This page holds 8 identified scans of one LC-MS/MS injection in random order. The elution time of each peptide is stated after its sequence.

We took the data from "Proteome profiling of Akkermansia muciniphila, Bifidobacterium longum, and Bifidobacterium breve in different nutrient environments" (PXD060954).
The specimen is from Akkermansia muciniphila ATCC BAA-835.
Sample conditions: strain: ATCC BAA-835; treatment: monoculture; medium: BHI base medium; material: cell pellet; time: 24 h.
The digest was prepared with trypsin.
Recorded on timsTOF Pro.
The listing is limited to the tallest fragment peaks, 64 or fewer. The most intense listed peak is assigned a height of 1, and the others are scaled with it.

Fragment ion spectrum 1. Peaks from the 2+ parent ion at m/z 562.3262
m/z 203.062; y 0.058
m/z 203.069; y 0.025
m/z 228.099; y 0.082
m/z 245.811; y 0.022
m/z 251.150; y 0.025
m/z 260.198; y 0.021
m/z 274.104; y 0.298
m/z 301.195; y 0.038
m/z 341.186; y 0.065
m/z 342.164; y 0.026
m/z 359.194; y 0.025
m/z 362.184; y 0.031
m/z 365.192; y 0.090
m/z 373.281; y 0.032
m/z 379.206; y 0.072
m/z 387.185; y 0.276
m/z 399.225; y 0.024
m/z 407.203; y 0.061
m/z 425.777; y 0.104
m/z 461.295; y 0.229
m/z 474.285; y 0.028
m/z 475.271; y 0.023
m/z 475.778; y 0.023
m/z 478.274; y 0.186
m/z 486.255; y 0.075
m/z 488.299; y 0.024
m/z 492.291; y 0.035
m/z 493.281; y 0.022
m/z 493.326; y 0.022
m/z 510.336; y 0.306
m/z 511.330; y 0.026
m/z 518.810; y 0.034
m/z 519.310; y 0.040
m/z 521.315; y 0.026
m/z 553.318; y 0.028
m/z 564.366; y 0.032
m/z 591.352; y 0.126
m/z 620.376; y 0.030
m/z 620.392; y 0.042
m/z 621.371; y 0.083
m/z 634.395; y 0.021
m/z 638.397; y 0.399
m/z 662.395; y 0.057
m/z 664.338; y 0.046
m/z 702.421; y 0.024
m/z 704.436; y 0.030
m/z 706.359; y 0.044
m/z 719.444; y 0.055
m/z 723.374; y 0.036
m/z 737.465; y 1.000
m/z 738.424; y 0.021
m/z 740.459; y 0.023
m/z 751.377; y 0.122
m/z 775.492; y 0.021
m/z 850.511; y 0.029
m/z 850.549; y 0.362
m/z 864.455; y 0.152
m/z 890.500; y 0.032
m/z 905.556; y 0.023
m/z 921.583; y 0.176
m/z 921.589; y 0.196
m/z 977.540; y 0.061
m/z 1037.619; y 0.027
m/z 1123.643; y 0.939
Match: SDALVQHLLK
Confidence in the match: very strong, 99%
What each peak is:
m/z 203.062; y 0.058; id unassigned
m/z 203.069; y 0.025; id b2+
m/z 228.099; y 0.082; id unassigned
m/z 245.811; y 0.022; id unassigned
m/z 251.150; y 0.025; id internal-HL
m/z 260.198; y 0.021; id y2+
m/z 274.104; y 0.298; id b3+
m/z 301.195; y 0.038; id unassigned
m/z 341.186; y 0.065; id unassigned
m/z 342.164; y 0.026; id unassigned
m/z 359.194; y 0.025; id a4+
m/z 362.184; y 0.031; id unassigned
m/z 365.192; y 0.090; id internal-VQH
m/z 373.281; y 0.032; id y3+
m/z 379.206; y 0.072; id internal-QHL
m/z 387.185; y 0.276; id b4+
m/z 399.225; y 0.024; id internal-DALV
m/z 407.203; y 0.061; id unassigned
m/z 425.777; y 0.104; id y7++
m/z 461.295; y 0.229; id y8++
m/z 474.285; y 0.028; id unassigned
m/z 475.271; y 0.023; id unassigned
m/z 475.778; y 0.023; id unassigned
m/z 478.274; y 0.186; id internal-LVQH
m/z 486.255; y 0.075; id b5+
m/z 488.299; y 0.024; id unassigned
m/z 492.291; y 0.035; id internal-QHLL
m/z 493.281; y 0.022; id unassigned
m/z 493.326; y 0.022; id unassigned
m/z 510.336; y 0.306; id y4+
m/z 511.330; y 0.026; id unassigned
m/z 518.810; y 0.034; id y9++
m/z 519.310; y 0.040; id y9++ isotope
m/z 521.315; y 0.026; id unassigned
m/z 553.318; y 0.028; id p-H2O++
m/z 564.366; y 0.032; id unassigned
m/z 591.352; y 0.126; id unassigned
m/z 620.376; y 0.030; id unassigned
m/z 620.392; y 0.042; id unassigned
m/z 621.371; y 0.083; id y5-NH3+
m/z 634.395; y 0.021; id unassigned
m/z 638.397; y 0.399; id y5+
m/z 662.395; y 0.057; id unassigned
m/z 664.338; y 0.046; id unassigned
m/z 702.421; y 0.024; id unassigned
m/z 704.436; y 0.030; id unassigned
m/z 706.359; y 0.044; id unassigned
m/z 719.444; y 0.055; id unassigned
m/z 723.374; y 0.036; id a7+
m/z 737.465; y 1.000; id y6+
m/z 738.424; y 0.021; id unassigned
m/z 740.459; y 0.023; id unassigned
m/z 751.377; y 0.122; id b7+
m/z 775.492; y 0.021; id unassigned
m/z 850.511; y 0.029; id unassigned
m/z 850.549; y 0.362; id y7+
m/z 864.455; y 0.152; id b8+
m/z 890.500; y 0.032; id unassigned
m/z 905.556; y 0.023; id unassigned
m/z 921.583; y 0.176; id unassigned
m/z 921.589; y 0.196; id y8+
m/z 977.540; y 0.061; id b9+
m/z 1037.619; y 0.027; id unassigned
m/z 1123.643; y 0.939; id p+
Recorded at 16.1 min

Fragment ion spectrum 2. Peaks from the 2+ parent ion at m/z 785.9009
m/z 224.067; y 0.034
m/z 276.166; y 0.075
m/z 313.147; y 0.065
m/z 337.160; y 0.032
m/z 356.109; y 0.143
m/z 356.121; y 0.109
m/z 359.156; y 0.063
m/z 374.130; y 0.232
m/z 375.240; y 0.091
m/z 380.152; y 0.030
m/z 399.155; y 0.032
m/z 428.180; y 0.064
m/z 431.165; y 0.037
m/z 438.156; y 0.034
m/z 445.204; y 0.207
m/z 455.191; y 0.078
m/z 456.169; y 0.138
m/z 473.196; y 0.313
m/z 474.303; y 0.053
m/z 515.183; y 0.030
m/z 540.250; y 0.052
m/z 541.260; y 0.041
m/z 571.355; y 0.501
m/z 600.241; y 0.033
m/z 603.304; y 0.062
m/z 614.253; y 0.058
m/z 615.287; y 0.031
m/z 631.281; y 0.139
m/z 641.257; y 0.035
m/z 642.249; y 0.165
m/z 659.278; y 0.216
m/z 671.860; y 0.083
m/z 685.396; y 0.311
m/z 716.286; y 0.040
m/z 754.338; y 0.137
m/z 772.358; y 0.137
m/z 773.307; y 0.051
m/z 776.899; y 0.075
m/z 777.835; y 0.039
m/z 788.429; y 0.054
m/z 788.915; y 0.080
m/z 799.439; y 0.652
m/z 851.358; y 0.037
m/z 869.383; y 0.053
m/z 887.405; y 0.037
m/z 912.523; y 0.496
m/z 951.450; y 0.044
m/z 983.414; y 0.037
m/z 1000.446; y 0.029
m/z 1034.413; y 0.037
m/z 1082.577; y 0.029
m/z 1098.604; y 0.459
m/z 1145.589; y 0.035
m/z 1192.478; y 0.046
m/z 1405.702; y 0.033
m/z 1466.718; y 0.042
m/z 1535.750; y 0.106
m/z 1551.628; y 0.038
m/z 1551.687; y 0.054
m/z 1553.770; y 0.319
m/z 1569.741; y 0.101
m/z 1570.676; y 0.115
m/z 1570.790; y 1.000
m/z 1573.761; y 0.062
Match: NGSDVWLNNPVVTR
Confidence in the match: very strong, 99%
What each peak is:
m/z 224.067; y 0.034; id unassigned
m/z 276.166; y 0.075; id y2+
m/z 313.147; y 0.065; id unassigned
m/z 337.160; y 0.032; id unassigned
m/z 356.109; y 0.143; id unassigned
m/z 356.121; y 0.109; id b4-H2O+
m/z 359.156; y 0.063; id internal-GSDV
m/z 374.130; y 0.232; id b4+
m/z 375.240; y 0.091; id unassigned
m/z 380.152; y 0.030; id unassigned
m/z 399.155; y 0.032; id unassigned
m/z 428.180; y 0.064; id unassigned
m/z 431.165; y 0.037; id unassigned
m/z 438.156; y 0.034; id unassigned
m/z 445.204; y 0.207; id a5+
m/z 455.191; y 0.078; id b5-H2O+
m/z 456.169; y 0.138; id b5-NH3+
m/z 473.196; y 0.313; id b5+
m/z 474.303; y 0.053; id y4+
m/z 515.183; y 0.030; id unassigned
m/z 540.250; y 0.052; id unassigned
m/z 541.260; y 0.041; id unassigned
m/z 571.355; y 0.501; id y5+
m/z 600.241; y 0.033; id unassigned
m/z 603.304; y 0.062; id unassigned
m/z 614.253; y 0.058; id unassigned
m/z 615.287; y 0.031; id unassigned
m/z 631.281; y 0.139; id a6+
m/z 641.257; y 0.035; id unassigned
m/z 642.249; y 0.165; id b6-NH3+
m/z 659.278; y 0.216; id b6+
m/z 671.860; y 0.083; id unassigned
m/z 685.396; y 0.311; id y6+
m/z 716.286; y 0.040; id unassigned
m/z 754.338; y 0.137; id unassigned
m/z 772.358; y 0.137; id b7+
m/z 773.307; y 0.051; id unassigned
m/z 776.899; y 0.075; id p-H2O++
m/z 777.835; y 0.039; id unassigned
m/z 788.429; y 0.054; id unassigned
m/z 788.915; y 0.080; id unassigned
m/z 799.439; y 0.652; id y7+
m/z 851.358; y 0.037; id unassigned
m/z 869.383; y 0.053; id b8-NH3+
m/z 887.405; y 0.037; id unassigned
m/z 912.523; y 0.496; id y8+
m/z 951.450; y 0.044; id unassigned
m/z 983.414; y 0.037; id b9-NH3+
m/z 1000.446; y 0.029; id b9+
m/z 1034.413; y 0.037; id unassigned
m/z 1082.577; y 0.029; id unassigned
m/z 1098.604; y 0.459; id y9+
m/z 1145.589; y 0.035; id unassigned
m/z 1192.478; y 0.046; id unassigned
m/z 1405.702; y 0.033; id unassigned
m/z 1466.718; y 0.042; id unassigned
m/z 1535.750; y 0.106; id unassigned
m/z 1551.628; y 0.038; id unassigned
m/z 1551.687; y 0.054; id unassigned
m/z 1553.770; y 0.319; id unassigned
m/z 1569.741; y 0.101; id unassigned
m/z 1570.676; y 0.115; id unassigned
m/z 1570.790; y 1.000; id p+
m/z 1573.761; y 0.062; id unassigned
Recorded at 18.1 min

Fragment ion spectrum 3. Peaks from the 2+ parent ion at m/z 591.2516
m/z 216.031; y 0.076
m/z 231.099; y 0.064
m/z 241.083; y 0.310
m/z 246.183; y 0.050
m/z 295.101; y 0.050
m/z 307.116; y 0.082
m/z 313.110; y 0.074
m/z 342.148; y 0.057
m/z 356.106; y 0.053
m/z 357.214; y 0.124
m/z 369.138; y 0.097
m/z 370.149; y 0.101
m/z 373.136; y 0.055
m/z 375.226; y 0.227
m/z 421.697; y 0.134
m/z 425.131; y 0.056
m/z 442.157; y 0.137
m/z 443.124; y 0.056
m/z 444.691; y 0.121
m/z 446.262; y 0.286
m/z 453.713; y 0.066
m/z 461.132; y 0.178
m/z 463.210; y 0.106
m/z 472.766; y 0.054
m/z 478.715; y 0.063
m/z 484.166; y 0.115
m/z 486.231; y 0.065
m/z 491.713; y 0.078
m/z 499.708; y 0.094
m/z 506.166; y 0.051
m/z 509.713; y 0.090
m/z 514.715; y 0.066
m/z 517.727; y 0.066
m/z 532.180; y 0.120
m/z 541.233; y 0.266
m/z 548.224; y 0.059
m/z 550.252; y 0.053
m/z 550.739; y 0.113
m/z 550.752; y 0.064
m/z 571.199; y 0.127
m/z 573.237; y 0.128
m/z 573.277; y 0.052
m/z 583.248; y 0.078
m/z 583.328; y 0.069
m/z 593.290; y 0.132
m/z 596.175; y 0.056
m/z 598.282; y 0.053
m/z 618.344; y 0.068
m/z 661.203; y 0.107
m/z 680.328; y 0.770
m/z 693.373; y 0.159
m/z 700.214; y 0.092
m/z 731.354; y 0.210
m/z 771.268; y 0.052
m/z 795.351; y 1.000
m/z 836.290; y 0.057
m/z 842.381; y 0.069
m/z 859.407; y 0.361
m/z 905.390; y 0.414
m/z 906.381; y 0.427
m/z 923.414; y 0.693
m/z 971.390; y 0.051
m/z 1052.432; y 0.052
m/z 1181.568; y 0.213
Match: EEQDSM[Oxidation]AEVK
Confidence in the match: very strong, 99%
What each peak is:
m/z 216.031; y 0.076; id unassigned
m/z 231.099; y 0.064; id a2+
m/z 241.083; y 0.310; id b2-H2O+
m/z 246.183; y 0.050; id y2+
m/z 295.101; y 0.050; id unassigned
m/z 307.116; y 0.082; id unassigned
m/z 313.110; y 0.074; id unassigned
m/z 342.148; y 0.057; id unassigned
m/z 356.106; y 0.053; id unassigned
m/z 357.214; y 0.124; id y3-H2O+
m/z 369.138; y 0.097; id b3-H2O+
m/z 370.149; y 0.101; id unassigned
m/z 373.136; y 0.055; id internal-EQD
m/z 375.226; y 0.227; id y3+
m/z 421.697; y 0.134; id unassigned
m/z 425.131; y 0.056; id unassigned
m/z 442.157; y 0.137; id unassigned
m/z 443.124; y 0.056; id unassigned
m/z 444.691; y 0.121; id unassigned
m/z 446.262; y 0.286; id y4+
m/z 453.713; y 0.066; id unassigned
m/z 461.132; y 0.178; id unassigned
m/z 463.210; y 0.106; id unassigned
m/z 472.766; y 0.054; id unassigned
m/z 478.715; y 0.063; id unassigned
m/z 484.166; y 0.115; id b4-H2O+
m/z 486.231; y 0.065; id unassigned
m/z 491.713; y 0.078; id unassigned
m/z 499.708; y 0.094; id unassigned
m/z 506.166; y 0.051; id unassigned
m/z 509.713; y 0.090; id unassigned
m/z 514.715; y 0.066; id unassigned
m/z 517.727; y 0.066; id y9-H2O++
m/z 532.180; y 0.120; id unassigned
m/z 541.233; y 0.266; id unassigned
m/z 548.224; y 0.059; id unassigned
m/z 550.252; y 0.053; id unassigned
m/z 550.739; y 0.113; id unassigned
m/z 550.752; y 0.064; id unassigned
m/z 571.199; y 0.127; id b5-H2O+
m/z 573.237; y 0.128; id unassigned
m/z 573.277; y 0.052; id unassigned
m/z 583.248; y 0.078; id unassigned
m/z 583.328; y 0.069; id unassigned
m/z 593.290; y 0.132; id y5+
m/z 596.175; y 0.056; id unassigned
m/z 598.282; y 0.053; id unassigned
m/z 618.344; y 0.068; id unassigned
m/z 661.203; y 0.107; id unassigned
m/z 680.328; y 0.770; id y6+
m/z 693.373; y 0.159; id unassigned
m/z 700.214; y 0.092; id unassigned
m/z 731.354; y 0.210; id y7-CH4SO+
m/z 771.268; y 0.052; id unassigned
m/z 795.351; y 1.000; id y7+
m/z 836.290; y 0.057; id unassigned
m/z 842.381; y 0.069; id unassigned
m/z 859.407; y 0.361; id unassigned
m/z 905.390; y 0.414; id y8-H2O+
m/z 906.381; y 0.427; id y8-NH3+
m/z 923.414; y 0.693; id y8+
m/z 971.390; y 0.051; id b9-CH4SO+
m/z 1052.432; y 0.052; id unassigned
m/z 1181.568; y 0.213; id unassigned
Recorded at 6.4 min

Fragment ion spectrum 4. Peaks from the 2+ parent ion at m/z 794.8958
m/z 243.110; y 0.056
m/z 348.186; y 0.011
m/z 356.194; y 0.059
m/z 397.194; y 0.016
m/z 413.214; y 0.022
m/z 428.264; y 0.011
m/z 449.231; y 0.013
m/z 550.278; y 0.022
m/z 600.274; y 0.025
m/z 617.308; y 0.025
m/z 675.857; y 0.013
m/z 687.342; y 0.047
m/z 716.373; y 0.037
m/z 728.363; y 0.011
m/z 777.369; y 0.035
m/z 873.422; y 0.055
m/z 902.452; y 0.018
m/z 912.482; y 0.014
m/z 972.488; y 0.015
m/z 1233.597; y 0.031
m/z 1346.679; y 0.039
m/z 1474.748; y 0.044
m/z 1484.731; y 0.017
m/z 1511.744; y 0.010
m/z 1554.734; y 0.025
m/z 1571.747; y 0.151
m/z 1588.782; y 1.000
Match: NQLGGFVWHTTGSGK
Confidence in the match: very strong, 99%
What each peak is:
m/z 243.110; y 0.056; id b2+
m/z 348.186; y 0.011; id y4+
m/z 356.194; y 0.059; id b3+
m/z 397.194; y 0.016; id unassigned
m/z 413.214; y 0.022; id b4+
m/z 428.264; y 0.011; id unassigned
m/z 449.231; y 0.013; id y5+
m/z 550.278; y 0.022; id y6+
m/z 600.274; y 0.025; id b6-NH3+
m/z 617.308; y 0.025; id b6+
m/z 675.857; y 0.013; id unassigned
m/z 687.342; y 0.047; id y7+
m/z 716.373; y 0.037; id b7+
m/z 728.363; y 0.011; id unassigned
m/z 777.369; y 0.035; id unassigned
m/z 873.422; y 0.055; id y8+
m/z 902.452; y 0.018; id b8+
m/z 912.482; y 0.014; id unassigned
m/z 972.488; y 0.015; id y9+
m/z 1233.597; y 0.031; id y12+
m/z 1346.679; y 0.039; id y13+
m/z 1474.748; y 0.044; id y14+
m/z 1484.731; y 0.017; id unassigned
m/z 1511.744; y 0.010; id unassigned
m/z 1554.734; y 0.025; id unassigned
m/z 1571.747; y 0.151; id unassigned
m/z 1588.782; y 1.000; id p+
Recorded at 16.1 min

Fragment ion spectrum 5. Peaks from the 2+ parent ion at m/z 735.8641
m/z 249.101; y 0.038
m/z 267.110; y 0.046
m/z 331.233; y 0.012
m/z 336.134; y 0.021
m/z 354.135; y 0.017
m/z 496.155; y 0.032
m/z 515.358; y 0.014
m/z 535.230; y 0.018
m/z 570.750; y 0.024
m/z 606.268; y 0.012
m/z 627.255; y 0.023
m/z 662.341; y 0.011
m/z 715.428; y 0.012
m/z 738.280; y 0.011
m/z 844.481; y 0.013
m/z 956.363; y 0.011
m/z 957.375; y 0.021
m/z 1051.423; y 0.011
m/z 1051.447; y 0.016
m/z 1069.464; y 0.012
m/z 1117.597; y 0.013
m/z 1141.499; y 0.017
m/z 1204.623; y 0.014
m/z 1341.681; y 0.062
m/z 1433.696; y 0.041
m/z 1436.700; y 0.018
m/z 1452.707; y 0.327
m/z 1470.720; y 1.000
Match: EHSC[Carbamidomethyl]LEEALAALK
Confidence in the match: very strong, 99%
What each peak is:
m/z 249.101; y 0.038; id b2-H2O+
m/z 267.110; y 0.046; id b2+
m/z 331.233; y 0.012; id y3+
m/z 336.134; y 0.021; id b3-H2O+
m/z 354.135; y 0.017; id b3+
m/z 496.155; y 0.032; id b4-H2O+
m/z 515.358; y 0.014; id y5+
m/z 535.230; y 0.018; id b9++
m/z 570.750; y 0.024; id b10++
m/z 606.268; y 0.012; id b11++
m/z 627.255; y 0.023; id b5+
m/z 662.341; y 0.011; id y12-H2O++
m/z 715.428; y 0.012; id y7+
m/z 738.280; y 0.011; id b6-H2O+
m/z 844.481; y 0.013; id y8+
m/z 956.363; y 0.011; id b8+
m/z 957.375; y 0.021; id unassigned
m/z 1051.423; y 0.011; id unassigned
m/z 1051.447; y 0.016; id b9-H2O+
m/z 1069.464; y 0.012; id b9+
m/z 1117.597; y 0.013; id y10+
m/z 1141.499; y 0.017; id unassigned
m/z 1204.623; y 0.014; id y11+
m/z 1341.681; y 0.062; id y12+
m/z 1433.696; y 0.041; id unassigned
m/z 1436.700; y 0.018; id unassigned
m/z 1452.707; y 0.327; id unassigned
m/z 1470.720; y 1.000; id p+
Recorded at 19.4 min

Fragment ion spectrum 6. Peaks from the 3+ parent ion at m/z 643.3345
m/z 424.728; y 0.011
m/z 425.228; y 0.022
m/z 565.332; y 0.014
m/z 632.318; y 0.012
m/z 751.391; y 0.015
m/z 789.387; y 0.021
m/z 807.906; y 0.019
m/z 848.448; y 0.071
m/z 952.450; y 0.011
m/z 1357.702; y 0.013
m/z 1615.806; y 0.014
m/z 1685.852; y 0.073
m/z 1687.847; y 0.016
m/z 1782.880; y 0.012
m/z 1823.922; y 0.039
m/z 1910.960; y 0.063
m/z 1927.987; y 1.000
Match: NKAEQAFYKPGEAVTFK
Confidence in the match: very strong, 99%
What each peak is:
m/z 424.728; y 0.011; id y8++
m/z 425.228; y 0.022; id unassigned
m/z 565.332; y 0.014; id y5+
m/z 632.318; y 0.012; id unassigned
m/z 751.391; y 0.015; id y7+
m/z 789.387; y 0.021; id b7+
m/z 807.906; y 0.019; id y14++
m/z 848.448; y 0.071; id y8+
m/z 952.450; y 0.011; id b8+
m/z 1357.702; y 0.013; id y12+
m/z 1615.806; y 0.014; id unassigned
m/z 1685.852; y 0.073; id y15+
m/z 1687.847; y 0.016; id unassigned
m/z 1782.880; y 0.012; id unassigned
m/z 1823.922; y 0.039; id unassigned
m/z 1910.960; y 0.063; id unassigned
m/z 1927.987; y 1.000; id p+
Recorded at 13.8 min

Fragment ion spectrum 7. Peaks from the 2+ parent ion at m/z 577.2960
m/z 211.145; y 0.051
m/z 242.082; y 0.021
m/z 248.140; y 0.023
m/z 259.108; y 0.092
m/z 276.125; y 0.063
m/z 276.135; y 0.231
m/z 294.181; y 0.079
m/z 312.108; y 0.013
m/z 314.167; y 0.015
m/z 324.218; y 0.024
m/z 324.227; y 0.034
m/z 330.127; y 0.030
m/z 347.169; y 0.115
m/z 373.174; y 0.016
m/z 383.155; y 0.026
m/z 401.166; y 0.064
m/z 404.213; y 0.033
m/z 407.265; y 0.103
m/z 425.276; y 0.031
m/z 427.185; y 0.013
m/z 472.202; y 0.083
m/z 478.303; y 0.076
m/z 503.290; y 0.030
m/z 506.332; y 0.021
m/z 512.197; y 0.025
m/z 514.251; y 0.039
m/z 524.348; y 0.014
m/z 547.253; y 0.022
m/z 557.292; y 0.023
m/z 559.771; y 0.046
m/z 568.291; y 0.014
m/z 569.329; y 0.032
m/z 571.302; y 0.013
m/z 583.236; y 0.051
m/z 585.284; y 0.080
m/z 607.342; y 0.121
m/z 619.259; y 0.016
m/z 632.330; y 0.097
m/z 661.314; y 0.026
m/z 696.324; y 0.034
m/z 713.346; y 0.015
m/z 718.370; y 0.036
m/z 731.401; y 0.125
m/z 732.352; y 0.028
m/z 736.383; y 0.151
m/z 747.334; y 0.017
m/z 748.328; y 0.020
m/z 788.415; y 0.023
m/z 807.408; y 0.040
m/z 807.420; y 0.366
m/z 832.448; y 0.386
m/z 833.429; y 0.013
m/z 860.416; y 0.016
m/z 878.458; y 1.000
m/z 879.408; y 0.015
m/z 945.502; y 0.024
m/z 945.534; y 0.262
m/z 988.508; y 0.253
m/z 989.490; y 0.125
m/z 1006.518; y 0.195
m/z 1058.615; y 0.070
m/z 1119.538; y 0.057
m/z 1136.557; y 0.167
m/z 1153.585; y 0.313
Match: FQAAEEALFK
Confidence in the match: very strong, 99%
What each peak is:
m/z 211.145; y 0.051; id unassigned
m/z 242.082; y 0.021; id unassigned
m/z 248.140; y 0.023; id a2+
m/z 259.108; y 0.092; id b2-NH3+
m/z 276.125; y 0.063; id unassigned
m/z 276.135; y 0.231; id b2+
m/z 294.181; y 0.079; id y2+
m/z 312.108; y 0.013; id unassigned
m/z 314.167; y 0.015; id unassigned
m/z 324.218; y 0.024; id unassigned
m/z 324.227; y 0.034; id unassigned
m/z 330.127; y 0.030; id internal-AEE
m/z 347.169; y 0.115; id b3+
m/z 373.174; y 0.016; id unassigned
m/z 383.155; y 0.026; id unassigned
m/z 401.166; y 0.064; id internal-AAEE
m/z 404.213; y 0.033; id y7++
m/z 407.265; y 0.103; id y3+
m/z 425.276; y 0.031; id unassigned
m/z 427.185; y 0.013; id unassigned
m/z 472.202; y 0.083; id unassigned
m/z 478.303; y 0.076; id y4+
m/z 503.290; y 0.030; id unassigned
m/z 506.332; y 0.021; id unassigned
m/z 512.197; y 0.025; id unassigned
m/z 514.251; y 0.039; id unassigned
m/z 524.348; y 0.014; id unassigned
m/z 547.253; y 0.022; id b5+
m/z 557.292; y 0.023; id unassigned
m/z 559.771; y 0.046; id unassigned
m/z 568.291; y 0.014; id p-H2O++
m/z 569.329; y 0.032; id unassigned
m/z 571.302; y 0.013; id unassigned
m/z 583.236; y 0.051; id unassigned
m/z 585.284; y 0.080; id unassigned
m/z 607.342; y 0.121; id y5+
m/z 619.259; y 0.016; id unassigned
m/z 632.330; y 0.097; id unassigned
m/z 661.314; y 0.026; id unassigned
m/z 696.324; y 0.034; id unassigned
m/z 713.346; y 0.015; id unassigned
m/z 718.370; y 0.036; id y6-H2O+
m/z 731.401; y 0.125; id unassigned
m/z 732.352; y 0.028; id unassigned
m/z 736.383; y 0.151; id y6+
m/z 747.334; y 0.017; id b7+
m/z 748.328; y 0.020; id unassigned
m/z 788.415; y 0.023; id unassigned
m/z 807.408; y 0.040; id unassigned
m/z 807.420; y 0.366; id y7+
m/z 832.448; y 0.386; id unassigned
m/z 833.429; y 0.013; id unassigned
m/z 860.416; y 0.016; id b8+
m/z 878.458; y 1.000; id y8+
m/z 879.408; y 0.015; id unassigned
m/z 945.502; y 0.024; id unassigned
m/z 945.534; y 0.262; id unassigned
m/z 988.508; y 0.253; id y9-H2O+
m/z 989.490; y 0.125; id b9-H2O+
m/z 1006.518; y 0.195; id y9+
m/z 1058.615; y 0.070; id unassigned
m/z 1119.538; y 0.057; id unassigned
m/z 1136.557; y 0.167; id unassigned
m/z 1153.585; y 0.313; id p+
Recorded at 17.1 min

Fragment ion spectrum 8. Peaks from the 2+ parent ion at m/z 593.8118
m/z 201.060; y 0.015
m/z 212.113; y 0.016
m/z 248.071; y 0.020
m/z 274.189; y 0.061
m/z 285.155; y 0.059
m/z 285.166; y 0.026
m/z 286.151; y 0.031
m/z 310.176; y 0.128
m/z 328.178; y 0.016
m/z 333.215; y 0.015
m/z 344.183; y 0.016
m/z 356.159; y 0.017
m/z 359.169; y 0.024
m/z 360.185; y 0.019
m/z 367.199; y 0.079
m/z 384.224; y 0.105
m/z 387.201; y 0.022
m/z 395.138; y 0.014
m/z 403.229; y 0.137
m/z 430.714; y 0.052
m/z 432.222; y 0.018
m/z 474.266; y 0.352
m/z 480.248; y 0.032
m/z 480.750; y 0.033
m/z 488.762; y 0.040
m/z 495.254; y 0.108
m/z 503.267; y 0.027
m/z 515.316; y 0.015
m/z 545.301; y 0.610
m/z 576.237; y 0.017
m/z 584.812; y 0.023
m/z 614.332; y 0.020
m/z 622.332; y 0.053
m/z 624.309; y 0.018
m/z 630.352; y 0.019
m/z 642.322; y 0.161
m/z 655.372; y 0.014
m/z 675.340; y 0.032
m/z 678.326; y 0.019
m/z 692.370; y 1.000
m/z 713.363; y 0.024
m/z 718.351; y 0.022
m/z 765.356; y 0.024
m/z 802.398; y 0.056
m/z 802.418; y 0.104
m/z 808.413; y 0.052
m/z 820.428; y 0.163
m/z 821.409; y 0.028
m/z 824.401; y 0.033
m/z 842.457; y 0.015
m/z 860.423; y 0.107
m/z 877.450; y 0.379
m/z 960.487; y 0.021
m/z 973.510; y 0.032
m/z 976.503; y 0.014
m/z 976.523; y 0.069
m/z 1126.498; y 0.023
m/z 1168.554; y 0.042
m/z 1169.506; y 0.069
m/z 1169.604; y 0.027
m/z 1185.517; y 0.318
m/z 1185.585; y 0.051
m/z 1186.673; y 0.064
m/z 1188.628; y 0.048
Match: [Gln->pyro-Glu]-QVVGQFAAEVR
Confidence in the match: very strong, 99%
What each peak is:
m/z 201.060; y 0.015; id unassigned
m/z 212.113; y 0.016; id unassigned
m/z 248.071; y 0.020; id unassigned
m/z 274.189; y 0.061; id y2+
m/z 285.155; y 0.059; id internal-VGQ
m/z 285.166; y 0.026; id unassigned
m/z 286.151; y 0.031; id unassigned
m/z 310.176; y 0.128; id b3+
m/z 328.178; y 0.016; id unassigned
m/z 333.215; y 0.015; id unassigned
m/z 344.183; y 0.016; id unassigned
m/z 356.159; y 0.017; id unassigned
m/z 359.169; y 0.024; id unassigned
m/z 360.185; y 0.019; id unassigned
m/z 367.199; y 0.079; id b4+
m/z 384.224; y 0.105; id internal-VVGQ
m/z 387.201; y 0.022; id unassigned
m/z 395.138; y 0.014; id unassigned
m/z 403.229; y 0.137; id y3+
m/z 430.714; y 0.052; id y8-NH3++
m/z 432.222; y 0.018; id internal-VGQF
m/z 474.266; y 0.352; id y4+
m/z 480.248; y 0.032; id y9-NH3++
m/z 480.750; y 0.033; id y9-NH3++ isotope
m/z 488.762; y 0.040; id y9++
m/z 495.254; y 0.108; id b5+
m/z 503.267; y 0.027; id unassigned
m/z 515.316; y 0.015; id unassigned
m/z 545.301; y 0.610; id y5+
m/z 576.237; y 0.017; id unassigned
m/z 584.812; y 0.023; id p-H2O++
m/z 614.332; y 0.020; id a6+
m/z 622.332; y 0.053; id unassigned
m/z 624.309; y 0.018; id b6-H2O+
m/z 630.352; y 0.019; id unassigned
m/z 642.322; y 0.161; id b6+
m/z 655.372; y 0.014; id unassigned
m/z 675.340; y 0.032; id y6-NH3+
m/z 678.326; y 0.019; id unassigned
m/z 692.370; y 1.000; id y6+
m/z 713.363; y 0.024; id b7+
m/z 718.351; y 0.022; id unassigned
m/z 765.356; y 0.024; id unassigned
m/z 802.398; y 0.056; id unassigned
m/z 802.418; y 0.104; id y7-H2O+
m/z 808.413; y 0.052; id unassigned
m/z 820.428; y 0.163; id y7+
m/z 821.409; y 0.028; id unassigned
m/z 824.401; y 0.033; id unassigned
m/z 842.457; y 0.015; id unassigned
m/z 860.423; y 0.107; id y8-NH3+
m/z 877.450; y 0.379; id y8+
m/z 960.487; y 0.021; id unassigned
m/z 973.510; y 0.032; id unassigned
m/z 976.503; y 0.014; id unassigned
m/z 976.523; y 0.069; id y9+
m/z 1126.498; y 0.023; id unassigned
m/z 1168.554; y 0.042; id unassigned
m/z 1169.506; y 0.069; id unassigned
m/z 1169.604; y 0.027; id unassigned
m/z 1185.517; y 0.318; id unassigned
m/z 1185.585; y 0.051; id unassigned
m/z 1186.673; y 0.064; id unassigned
m/z 1188.628; y 0.048; id unassigned
Recorded at 19.2 min